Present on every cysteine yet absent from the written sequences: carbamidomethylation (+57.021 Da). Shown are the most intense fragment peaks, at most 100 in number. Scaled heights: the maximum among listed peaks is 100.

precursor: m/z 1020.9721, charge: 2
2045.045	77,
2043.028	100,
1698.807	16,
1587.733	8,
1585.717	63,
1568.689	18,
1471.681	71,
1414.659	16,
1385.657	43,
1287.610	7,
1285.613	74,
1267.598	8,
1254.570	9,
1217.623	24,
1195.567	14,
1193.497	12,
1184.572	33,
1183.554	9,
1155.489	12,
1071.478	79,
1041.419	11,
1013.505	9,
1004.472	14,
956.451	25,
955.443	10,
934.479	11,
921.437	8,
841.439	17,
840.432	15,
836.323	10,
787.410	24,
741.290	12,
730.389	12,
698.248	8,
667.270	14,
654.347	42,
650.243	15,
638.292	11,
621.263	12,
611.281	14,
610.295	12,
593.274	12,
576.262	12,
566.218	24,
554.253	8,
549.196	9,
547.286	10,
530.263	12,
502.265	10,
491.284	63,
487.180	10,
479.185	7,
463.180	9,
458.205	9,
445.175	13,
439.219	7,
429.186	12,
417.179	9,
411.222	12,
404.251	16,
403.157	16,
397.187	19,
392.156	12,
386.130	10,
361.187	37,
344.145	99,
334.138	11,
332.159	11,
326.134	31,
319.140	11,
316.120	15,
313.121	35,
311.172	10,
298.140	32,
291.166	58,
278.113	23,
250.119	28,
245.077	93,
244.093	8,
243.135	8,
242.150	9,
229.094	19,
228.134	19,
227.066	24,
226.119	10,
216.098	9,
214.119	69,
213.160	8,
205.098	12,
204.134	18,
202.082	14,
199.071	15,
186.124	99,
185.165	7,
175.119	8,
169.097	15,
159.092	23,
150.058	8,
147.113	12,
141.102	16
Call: EDVLNGETIDDWYSLSGK, 0.99
PTMs: none; Chemical formula: C89H133N21O34; Monoisotopic mass: 2039.9324 Da; Bond coverage: 12 of 17; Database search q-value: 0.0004; Measured neutral mass: 2039.930 Da
Ion assignments:
* 186.124 = y2-H2O
* 344.145 = b3
* 245.077 = b2
* 491.284 = y5
* 291.166 = y3
* 654.347 = y6
* 326.134 = b3-H2O
* 956.451 = y17^2
* 227.066 = b2-H2O
* 159.092 = immonium W
* 204.134 = y2
* 404.251 = y4
* 840.432 = y7
* 147.113 = y1
* 955.443 = y8
* 1183.554 = y10
* 439.219 = b4-H2O

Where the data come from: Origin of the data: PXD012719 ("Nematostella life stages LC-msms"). This one is from Nematostella vectensis. For digestion, trypsin was used. Instrument = Q Exactive. The software merged each recognised isotope cluster into one peak at charge 1.